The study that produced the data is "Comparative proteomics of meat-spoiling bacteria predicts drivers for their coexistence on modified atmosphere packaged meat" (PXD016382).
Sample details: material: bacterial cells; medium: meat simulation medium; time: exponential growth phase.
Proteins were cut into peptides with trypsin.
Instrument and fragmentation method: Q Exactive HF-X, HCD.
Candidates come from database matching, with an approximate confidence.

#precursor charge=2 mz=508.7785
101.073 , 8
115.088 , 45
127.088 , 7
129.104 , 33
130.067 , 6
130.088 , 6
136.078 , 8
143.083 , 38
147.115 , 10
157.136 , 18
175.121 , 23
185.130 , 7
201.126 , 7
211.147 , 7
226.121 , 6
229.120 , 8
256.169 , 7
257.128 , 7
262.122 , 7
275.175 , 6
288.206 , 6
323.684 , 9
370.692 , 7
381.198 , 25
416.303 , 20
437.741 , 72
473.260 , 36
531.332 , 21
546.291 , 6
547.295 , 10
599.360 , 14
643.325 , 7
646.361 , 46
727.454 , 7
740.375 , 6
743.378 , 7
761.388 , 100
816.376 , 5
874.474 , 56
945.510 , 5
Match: AALDDDKLR, very high, 99%
Backbone bonds with an ion: 8 of 8
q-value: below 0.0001
Stretches of unproven order: none
Annotated peaks:
- 175.121: y1
- 288.206: y2
- 416.303: y3
- 531.332: y4
- 646.361: y5
- 323.684: y5^2+
- 761.388: y6
- 381.198: y6^2+
- 874.474: y7
- 437.741: y7^2+
- 945.510: y8
- 473.260: y8^2+
- 143.083: b2
- 256.169: b3
- 743.378: y6-18
- 115.088: a2
- 157.136: internal AL-28
- 185.130: internal AL
- 201.126: internal LD-28
- 229.120: internal LD